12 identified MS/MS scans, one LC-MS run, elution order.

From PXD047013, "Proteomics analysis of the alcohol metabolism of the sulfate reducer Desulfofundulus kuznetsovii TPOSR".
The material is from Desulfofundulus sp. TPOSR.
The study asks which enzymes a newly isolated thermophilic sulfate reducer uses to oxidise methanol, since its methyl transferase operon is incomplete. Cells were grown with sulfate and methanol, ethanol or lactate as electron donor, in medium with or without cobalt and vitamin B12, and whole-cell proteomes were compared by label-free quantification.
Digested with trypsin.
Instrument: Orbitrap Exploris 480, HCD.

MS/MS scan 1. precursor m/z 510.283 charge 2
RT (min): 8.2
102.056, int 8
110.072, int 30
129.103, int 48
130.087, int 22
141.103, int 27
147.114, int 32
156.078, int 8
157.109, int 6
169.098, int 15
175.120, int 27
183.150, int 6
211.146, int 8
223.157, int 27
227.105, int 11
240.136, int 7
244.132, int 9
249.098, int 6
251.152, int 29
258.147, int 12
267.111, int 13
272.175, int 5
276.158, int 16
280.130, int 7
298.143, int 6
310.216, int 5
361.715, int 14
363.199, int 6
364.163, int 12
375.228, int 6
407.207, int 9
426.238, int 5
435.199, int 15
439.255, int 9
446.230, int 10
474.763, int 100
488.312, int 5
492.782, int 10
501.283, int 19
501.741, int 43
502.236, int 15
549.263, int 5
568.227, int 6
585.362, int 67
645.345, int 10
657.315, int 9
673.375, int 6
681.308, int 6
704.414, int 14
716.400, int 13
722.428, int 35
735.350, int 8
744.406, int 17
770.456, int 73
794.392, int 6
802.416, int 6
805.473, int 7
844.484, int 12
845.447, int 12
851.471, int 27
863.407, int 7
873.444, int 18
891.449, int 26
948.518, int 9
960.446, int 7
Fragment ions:
ion	m/z
y1	147.114
y2	276.158
y3	375.228
y4	488.312
y5	585.362
y6	722.428
y6++	361.715
y7	851.471
y7++	426.238
y8	948.518
y8++	474.763
b2	169.098
b3	298.143
b4	435.199
b6	645.345
b7	744.406
b8	873.444
y1-H2O	129.103
y1-NH3	130.087
y2-H2O	258.147
y6-H2O	704.414
b3-H2O	280.130
a2	141.103
a4	407.207
prec-H2O++	501.283
int(PL-CO)	183.150
int(PL)	211.146
int(PE)	227.105
int(EH-H2O)	249.098
int(EH)	267.111
int(PLV)	310.216
int(PEH)	364.163
int(PLVE)	439.255
int(PEHPLV)	673.375
imm(E)	102.056
imm(H)	110.072
Proposed sequence: APEHPLVEK [almost certain]
Formula: C46H74N12O14
Calculated mass: 1018.5447 Da
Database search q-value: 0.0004
Precursor neutral mass: 1018.551 Da
Residues the ladder does not order: none

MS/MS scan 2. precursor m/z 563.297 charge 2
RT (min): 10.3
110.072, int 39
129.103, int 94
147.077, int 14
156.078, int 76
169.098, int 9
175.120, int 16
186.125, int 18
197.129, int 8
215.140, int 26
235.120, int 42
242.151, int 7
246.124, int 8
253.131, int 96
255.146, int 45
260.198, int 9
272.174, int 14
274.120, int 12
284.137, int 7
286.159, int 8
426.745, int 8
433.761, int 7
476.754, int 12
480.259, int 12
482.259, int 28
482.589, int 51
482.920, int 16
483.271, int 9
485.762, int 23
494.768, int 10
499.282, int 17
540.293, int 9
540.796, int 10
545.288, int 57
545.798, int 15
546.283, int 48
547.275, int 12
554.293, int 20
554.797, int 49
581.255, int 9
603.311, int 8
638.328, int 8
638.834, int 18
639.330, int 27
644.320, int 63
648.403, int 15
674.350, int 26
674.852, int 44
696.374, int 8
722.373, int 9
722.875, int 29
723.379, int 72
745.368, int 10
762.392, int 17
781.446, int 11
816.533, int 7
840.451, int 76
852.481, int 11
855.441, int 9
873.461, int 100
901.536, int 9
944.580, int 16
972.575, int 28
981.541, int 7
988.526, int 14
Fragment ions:
ion	m/z
y1	156.078
y2	253.131
y6	696.374
y7	852.481
y7++	426.745
b2	274.120
b5	644.320
b6	745.368
b7	873.461
b8++	485.762
y2-H2O	235.120
b8-H2O++	476.754
a2	246.124
prec-H2O++	554.293
imm(H)	110.072
Proposed sequence: SWRVDTKPH [almost certain]
Formula: C50H76N16O14
Calculated mass: 1124.5727 Da
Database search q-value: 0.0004
Precursor neutral mass: 1124.579 Da
Residues the ladder does not order: S1-W2, V4-D5

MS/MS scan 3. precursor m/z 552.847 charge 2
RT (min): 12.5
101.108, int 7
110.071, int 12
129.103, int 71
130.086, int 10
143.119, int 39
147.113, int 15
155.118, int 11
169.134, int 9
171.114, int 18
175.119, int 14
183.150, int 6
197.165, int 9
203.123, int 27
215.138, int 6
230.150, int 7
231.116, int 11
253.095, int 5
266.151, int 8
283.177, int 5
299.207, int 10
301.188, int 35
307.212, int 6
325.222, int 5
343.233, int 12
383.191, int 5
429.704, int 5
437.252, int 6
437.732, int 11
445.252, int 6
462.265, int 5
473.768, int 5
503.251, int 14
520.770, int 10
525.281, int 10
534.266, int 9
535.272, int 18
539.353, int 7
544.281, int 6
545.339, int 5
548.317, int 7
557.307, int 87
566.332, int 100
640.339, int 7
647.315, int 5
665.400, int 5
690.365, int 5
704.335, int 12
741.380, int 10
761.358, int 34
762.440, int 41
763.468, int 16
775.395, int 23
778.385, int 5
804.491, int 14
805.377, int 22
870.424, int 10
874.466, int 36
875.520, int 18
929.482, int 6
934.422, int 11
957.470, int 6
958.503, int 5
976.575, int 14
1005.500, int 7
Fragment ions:
ion	m/z
y1	147.113
y3	301.188
y6	566.332
y7	665.400
y8	762.440
y9	875.520
y10	976.575
b2	230.150
b3	343.233
b5	539.353
b8	804.491
y1-H2O	129.103
y1-NH3	130.086
y3-H2O	283.177
b3-H2O	325.222
a1	101.108
int(PPA)	266.151
Proposed sequence: KTLPVPPAPGK [almost certain]
Formula: C52H89N13O13
Calculated mass: 1103.6703 Da
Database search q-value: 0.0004
Precursor neutral mass: 1103.679 Da
Residues the ladder does not order: P6-A8, P9-G10

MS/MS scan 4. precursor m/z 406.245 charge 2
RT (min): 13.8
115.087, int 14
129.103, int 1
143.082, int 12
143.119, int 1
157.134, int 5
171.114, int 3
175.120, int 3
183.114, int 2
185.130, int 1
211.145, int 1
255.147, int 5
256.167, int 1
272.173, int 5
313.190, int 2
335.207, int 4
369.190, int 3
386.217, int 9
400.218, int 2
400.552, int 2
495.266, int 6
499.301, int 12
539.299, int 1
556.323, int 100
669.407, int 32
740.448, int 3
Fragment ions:
ion	m/z
y1	175.120
y2	272.173
y3	386.217
y4	499.301
y5	556.323
y6	669.407
y6++	335.207
y7	740.448
b2	143.082
b3	256.167
b4	313.190
y2-NH3	255.147
y3-NH3	369.190
y5-NH3	539.299
a2	115.087
int(IG-CO)	143.119
int(AI-CO)	157.134
int(IG)	171.114
int(AI)	185.130
Proposed sequence: AAIGINPR [almost certain]
Formula: C35H62N12O10
Calculated mass: 810.4712 Da
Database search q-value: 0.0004
Precursor neutral mass: 810.475 Da
Residues the ladder does not order: none

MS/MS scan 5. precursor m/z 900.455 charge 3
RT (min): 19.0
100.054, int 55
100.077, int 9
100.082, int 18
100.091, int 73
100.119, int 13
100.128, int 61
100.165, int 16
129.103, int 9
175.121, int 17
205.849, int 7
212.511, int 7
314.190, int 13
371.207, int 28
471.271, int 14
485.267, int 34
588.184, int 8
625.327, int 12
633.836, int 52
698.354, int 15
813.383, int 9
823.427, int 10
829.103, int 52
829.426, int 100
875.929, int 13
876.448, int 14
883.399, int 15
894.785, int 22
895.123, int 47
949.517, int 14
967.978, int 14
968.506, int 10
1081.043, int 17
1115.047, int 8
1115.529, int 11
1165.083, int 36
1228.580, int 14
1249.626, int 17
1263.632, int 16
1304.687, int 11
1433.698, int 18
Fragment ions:
ion	m/z
y1	175.121
y5	471.271
y6++	314.190
y10++	485.267
y13++	633.836
y14++	698.354
y17++	875.929
y19++	967.978
y21++	1081.043
y23++	1165.083
b3	371.207
b9	949.517
b13	1433.698
b21++	1115.047
y13-NH3	1249.626
y13-NH3++	625.327
prec-NH3+++	894.785
prec-NH3+++ isotope	895.123
Proposed sequence: VDRPAPEALPEEEPAEAAAERPAGAR [highly likely]
Formula: C114H183N35O41
Calculated mass: 2698.3311 Da
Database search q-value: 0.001
Precursor neutral mass: 2698.343 Da
Residues the ladder does not order: V1-R3, P4-A5, P6-E7, A8-L9, P10-E12, P14-E16, A17-E20, P22-A25

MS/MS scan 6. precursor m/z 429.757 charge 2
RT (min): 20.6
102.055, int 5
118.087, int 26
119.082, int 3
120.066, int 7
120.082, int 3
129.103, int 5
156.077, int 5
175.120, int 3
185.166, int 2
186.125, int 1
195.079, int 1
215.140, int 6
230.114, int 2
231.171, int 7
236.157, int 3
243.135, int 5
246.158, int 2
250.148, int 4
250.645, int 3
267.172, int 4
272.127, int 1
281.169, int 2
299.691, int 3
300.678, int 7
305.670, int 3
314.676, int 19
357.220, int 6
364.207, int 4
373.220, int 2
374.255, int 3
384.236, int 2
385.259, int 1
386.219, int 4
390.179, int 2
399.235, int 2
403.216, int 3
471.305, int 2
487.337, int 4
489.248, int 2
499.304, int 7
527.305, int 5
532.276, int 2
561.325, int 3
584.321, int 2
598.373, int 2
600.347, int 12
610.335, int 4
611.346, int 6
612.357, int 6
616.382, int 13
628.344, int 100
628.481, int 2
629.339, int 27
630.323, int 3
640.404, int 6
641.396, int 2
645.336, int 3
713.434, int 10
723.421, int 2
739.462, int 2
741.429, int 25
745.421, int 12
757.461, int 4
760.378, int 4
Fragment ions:
ion	m/z
y1	118.087
y2	231.171
y6	757.461
b2	230.114
b3	386.219
b4	499.304
b5	628.344
b5++	314.676
b6	741.429
b5-H2O	610.335
b5-H2O++	305.670
b6-H2O	723.421
a4	471.305
a5	600.347
a6	713.434
int(LE-CO)	215.140
int(LE)	243.135
int(RLE)	399.235
imm(E)	102.055
Proposed sequence: TQRLEIV [almost certain]
Formula: C37H67N11O12
Calculated mass: 857.4971 Da
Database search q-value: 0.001
Precursor neutral mass: 857.499 Da
Residues the ladder does not order: none

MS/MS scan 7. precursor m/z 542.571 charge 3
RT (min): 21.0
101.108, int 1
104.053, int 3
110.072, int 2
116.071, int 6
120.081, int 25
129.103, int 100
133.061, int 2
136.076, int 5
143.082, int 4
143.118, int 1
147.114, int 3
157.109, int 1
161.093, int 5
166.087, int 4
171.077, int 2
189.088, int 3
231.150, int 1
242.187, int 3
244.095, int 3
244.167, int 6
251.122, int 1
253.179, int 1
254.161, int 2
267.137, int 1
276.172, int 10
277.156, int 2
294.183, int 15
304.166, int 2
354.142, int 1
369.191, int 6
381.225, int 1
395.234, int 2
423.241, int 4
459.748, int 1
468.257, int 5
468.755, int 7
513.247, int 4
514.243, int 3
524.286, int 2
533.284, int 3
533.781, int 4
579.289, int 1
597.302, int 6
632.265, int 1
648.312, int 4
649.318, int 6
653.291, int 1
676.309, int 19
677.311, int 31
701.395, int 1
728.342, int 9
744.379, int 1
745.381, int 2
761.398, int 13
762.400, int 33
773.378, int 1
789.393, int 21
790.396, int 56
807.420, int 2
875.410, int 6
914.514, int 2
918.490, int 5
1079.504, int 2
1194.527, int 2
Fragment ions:
ion	m/z
y1	147.114
y2	244.167
y3	381.225
y4	468.257
y5	597.302
y6	728.342
y7	875.410
y9	1079.504
y10	1194.527
b2	189.088
y1-H2O	129.103
y5-H2O	579.289
y11-NH3++	653.291
b2-H2O	171.077
a2	161.093
imm(K)	101.108
imm(M)	104.053
imm(H)	110.072
imm(F)	120.081
Proposed sequence: STDQDGFFMESHPK [almost certain]
Formula: C70H100N18O25S
Calculated mass: 1624.6828 Da
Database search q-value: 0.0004
Precursor neutral mass: 1624.691 Da
Residues the ladder does not order: S1-T2, D3-Q4, G6-F7

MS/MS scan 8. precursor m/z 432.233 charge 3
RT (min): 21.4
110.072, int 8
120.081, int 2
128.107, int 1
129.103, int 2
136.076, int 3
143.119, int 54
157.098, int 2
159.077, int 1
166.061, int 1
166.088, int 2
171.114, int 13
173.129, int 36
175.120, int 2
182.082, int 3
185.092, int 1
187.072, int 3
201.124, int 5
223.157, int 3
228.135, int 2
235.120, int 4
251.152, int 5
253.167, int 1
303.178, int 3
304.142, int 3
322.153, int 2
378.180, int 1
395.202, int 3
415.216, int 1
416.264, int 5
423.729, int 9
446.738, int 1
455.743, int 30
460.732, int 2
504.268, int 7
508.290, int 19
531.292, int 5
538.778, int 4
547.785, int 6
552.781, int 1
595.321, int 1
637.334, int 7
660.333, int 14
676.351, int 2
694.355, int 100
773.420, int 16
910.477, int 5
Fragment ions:
ion	m/z
y1	175.120
y3	303.178
y4	416.264
y5	531.292
y6	660.333
y7	773.420
y8	910.477
y8++	455.743
y9++	504.268
y10++	547.785
b2	201.124
y8-H2O++	446.738
y10-H2O++	538.778
y11-H2O++	595.321
a2	173.129
int(SPH-H2O)	304.142
int(SPH)	322.153
imm(H)	110.072
Proposed sequence: SLSPHLEDLAGR [almost certain]
Formula: C55H91N17O19
Calculated mass: 1293.6677 Da
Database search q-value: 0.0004
Precursor neutral mass: 1293.677 Da
Residues the ladder does not order: S1-L2, A10-G11

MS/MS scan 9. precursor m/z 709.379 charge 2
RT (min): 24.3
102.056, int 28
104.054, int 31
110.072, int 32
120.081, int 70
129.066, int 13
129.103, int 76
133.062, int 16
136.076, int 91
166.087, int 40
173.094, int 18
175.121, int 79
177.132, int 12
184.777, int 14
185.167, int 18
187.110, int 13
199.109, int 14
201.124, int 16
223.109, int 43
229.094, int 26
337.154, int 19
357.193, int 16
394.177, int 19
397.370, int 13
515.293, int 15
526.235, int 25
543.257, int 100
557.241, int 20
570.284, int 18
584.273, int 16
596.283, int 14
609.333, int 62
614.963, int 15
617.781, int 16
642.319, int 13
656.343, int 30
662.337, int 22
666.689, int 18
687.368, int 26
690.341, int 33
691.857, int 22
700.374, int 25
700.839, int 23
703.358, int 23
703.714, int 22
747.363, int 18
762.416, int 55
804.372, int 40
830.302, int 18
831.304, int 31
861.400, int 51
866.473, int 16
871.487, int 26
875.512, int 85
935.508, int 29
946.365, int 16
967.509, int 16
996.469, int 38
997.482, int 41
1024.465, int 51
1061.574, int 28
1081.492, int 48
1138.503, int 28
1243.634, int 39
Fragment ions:
ion	m/z
y1	175.121
y6	762.416
y7	875.512
y9	1061.574
y10++	609.333
b3	357.193
b5	543.257
b6	656.343
b8	866.473
b9	967.509
b11	1243.634
b5-NH3	526.235
a2	173.094
prec-H2O++	700.374
imm(E)	102.056
imm(F)	120.081
Proposed sequence: AERADIPLTFER [almost certain]
Formula: C62H100N18O20
Calculated mass: 1416.7361 Da
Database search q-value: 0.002
Precursor neutral mass: 1416.743 Da
Residues the ladder does not order: A1-E2, A4-D5, P7-L8, F10-E11

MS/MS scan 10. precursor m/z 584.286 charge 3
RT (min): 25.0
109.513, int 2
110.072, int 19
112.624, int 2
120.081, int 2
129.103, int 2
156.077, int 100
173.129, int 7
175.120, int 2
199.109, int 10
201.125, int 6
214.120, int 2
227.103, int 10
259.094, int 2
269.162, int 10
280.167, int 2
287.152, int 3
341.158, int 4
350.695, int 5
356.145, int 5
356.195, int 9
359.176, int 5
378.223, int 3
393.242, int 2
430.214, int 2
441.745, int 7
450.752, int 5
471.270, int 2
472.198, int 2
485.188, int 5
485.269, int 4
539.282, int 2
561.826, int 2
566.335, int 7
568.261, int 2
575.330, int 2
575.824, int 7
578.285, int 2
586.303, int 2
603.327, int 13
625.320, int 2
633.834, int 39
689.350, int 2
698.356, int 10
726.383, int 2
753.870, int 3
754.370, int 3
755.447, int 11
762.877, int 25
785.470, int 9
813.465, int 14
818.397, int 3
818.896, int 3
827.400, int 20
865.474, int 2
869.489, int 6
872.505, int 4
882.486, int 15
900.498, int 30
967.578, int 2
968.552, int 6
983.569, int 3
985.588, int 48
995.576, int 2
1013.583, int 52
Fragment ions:
ion	m/z
y1	175.120
y5	471.270
y10++	485.269
y13++	633.834
y14++	698.356
y15++	762.877
y16++	827.400
b2	227.103
b3	356.145
b4	485.188
y13-NH3++	625.320
y14-H2O++	689.350
y15-H2O++	753.870
y15-NH3++	754.370
y16-H2O++	818.397
a2	199.109
prec-H2O+++	578.285
int(AAA)	214.120
y16-H2O++ isotope	818.896
Proposed sequence: PEEEPAEAAAERPAGAR [highly likely]
Formula: C72H115N23O28
Calculated mass: 1749.8282 Da
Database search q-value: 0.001
Precursor neutral mass: 1749.836 Da
Residues the ladder does not order: P5-E7, A8-R12, P13-A16

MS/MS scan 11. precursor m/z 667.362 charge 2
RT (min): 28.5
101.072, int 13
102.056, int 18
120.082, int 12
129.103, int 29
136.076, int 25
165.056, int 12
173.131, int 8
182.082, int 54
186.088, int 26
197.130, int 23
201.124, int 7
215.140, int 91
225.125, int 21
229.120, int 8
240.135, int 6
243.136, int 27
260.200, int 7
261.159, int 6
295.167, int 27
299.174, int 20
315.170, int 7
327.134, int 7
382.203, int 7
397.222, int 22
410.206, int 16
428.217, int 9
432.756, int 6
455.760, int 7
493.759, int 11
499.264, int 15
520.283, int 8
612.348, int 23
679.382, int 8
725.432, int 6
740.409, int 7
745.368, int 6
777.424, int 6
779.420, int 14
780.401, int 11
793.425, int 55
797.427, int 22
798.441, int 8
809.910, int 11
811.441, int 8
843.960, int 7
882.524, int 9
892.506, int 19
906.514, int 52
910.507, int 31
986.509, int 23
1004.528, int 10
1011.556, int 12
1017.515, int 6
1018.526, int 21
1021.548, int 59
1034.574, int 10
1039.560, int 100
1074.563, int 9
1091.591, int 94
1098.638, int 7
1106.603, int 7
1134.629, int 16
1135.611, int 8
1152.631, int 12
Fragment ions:
ion	m/z
y1	182.082
y2	295.167
y5	679.382
y6	793.425
y7	906.514
y8	1034.574
y9	1091.591
b2	243.136
b4	428.217
b7	811.441
b8	910.507
b8++	455.760
b9	1039.560
b9++	520.283
y9-NH3	1074.563
b2-H2O	225.125
b4-H2O	410.206
b7-H2O++	397.222
b8-H2O	892.506
b9-H2O	1021.548
b10-H2O	1134.629
b10-NH3	1135.611
a1	102.056
a2	215.140
a8	882.524
int(GQ)	186.088
int(VE-CO)	201.124
int(VE)	229.120
int(LGQ)	299.174
int(NRVE)	499.264
imm(Q)	101.072
imm(Y)	136.076
Proposed sequence: ELGQLNRVEIY [almost certain]
Formula: C59H96N16O19
Calculated mass: 1332.7038 Da
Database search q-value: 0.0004
Precursor neutral mass: 1332.709 Da
Residues the ladder does not order: E1-L2

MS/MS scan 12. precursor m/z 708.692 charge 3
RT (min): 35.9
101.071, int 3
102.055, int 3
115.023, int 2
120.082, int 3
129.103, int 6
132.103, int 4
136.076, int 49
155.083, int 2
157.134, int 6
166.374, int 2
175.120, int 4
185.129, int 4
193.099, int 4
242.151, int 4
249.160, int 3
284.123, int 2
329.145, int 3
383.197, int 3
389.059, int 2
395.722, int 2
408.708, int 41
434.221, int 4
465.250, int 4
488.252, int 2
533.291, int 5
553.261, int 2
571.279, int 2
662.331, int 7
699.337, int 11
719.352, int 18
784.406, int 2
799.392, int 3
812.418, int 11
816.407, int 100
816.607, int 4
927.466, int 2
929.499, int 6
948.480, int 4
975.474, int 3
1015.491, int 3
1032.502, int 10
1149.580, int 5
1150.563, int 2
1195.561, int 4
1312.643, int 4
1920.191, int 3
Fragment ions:
ion	m/z
y1	175.120
y3	434.221
y4	533.291
y5	662.331
y6	719.352
y7	816.407
y7++	408.708
y8	929.499
y8++	465.250
y10	1149.580
y11	1312.643
b2	242.151
b6	699.337
b7	812.418
b8	975.474
b9	1032.502
b10	1195.561
b5-NH3	553.261
b9-NH3	1015.491
int(PG)	155.083
int(PGE)	284.123
int(QEA)	329.145
int(PGEV)	383.197
imm(Q)	101.071
imm(E)	102.055
imm(Y)	136.076
Proposed sequence: LQEAQEIYGYLPGEVMQR [almost certain]
Formula: C94H146N24O30S
Calculated mass: 2123.0357 Da
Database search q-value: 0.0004
Precursor neutral mass: 2123.054 Da
Residues the ladder does not order: L1-Q2, E3-E6, M16-Q17